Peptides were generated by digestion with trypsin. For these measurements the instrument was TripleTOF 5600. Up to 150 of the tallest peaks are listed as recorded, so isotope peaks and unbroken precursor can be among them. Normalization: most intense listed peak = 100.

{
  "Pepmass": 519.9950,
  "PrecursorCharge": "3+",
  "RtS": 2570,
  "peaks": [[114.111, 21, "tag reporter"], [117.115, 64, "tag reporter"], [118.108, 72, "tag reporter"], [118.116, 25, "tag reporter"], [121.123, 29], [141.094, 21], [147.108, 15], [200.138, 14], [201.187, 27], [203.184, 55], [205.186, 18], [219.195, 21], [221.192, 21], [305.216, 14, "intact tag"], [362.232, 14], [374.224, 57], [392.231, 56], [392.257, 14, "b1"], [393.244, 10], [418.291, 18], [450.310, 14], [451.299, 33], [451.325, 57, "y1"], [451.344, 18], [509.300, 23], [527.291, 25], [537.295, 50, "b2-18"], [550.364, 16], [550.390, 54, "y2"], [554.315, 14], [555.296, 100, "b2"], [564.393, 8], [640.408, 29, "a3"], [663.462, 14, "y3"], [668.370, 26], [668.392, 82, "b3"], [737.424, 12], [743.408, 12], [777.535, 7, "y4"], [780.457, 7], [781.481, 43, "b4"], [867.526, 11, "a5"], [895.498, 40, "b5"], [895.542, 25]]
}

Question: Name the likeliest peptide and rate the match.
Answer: [iTRAQ8plex]-SYLINLVK[iTRAQ8plex]
ID confidence: 0.99

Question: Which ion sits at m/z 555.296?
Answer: The peak at m/z 555.296 is assigned to b2, which represents the first 2 residues (SY), charge 1+.

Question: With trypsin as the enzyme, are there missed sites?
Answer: No site was missed.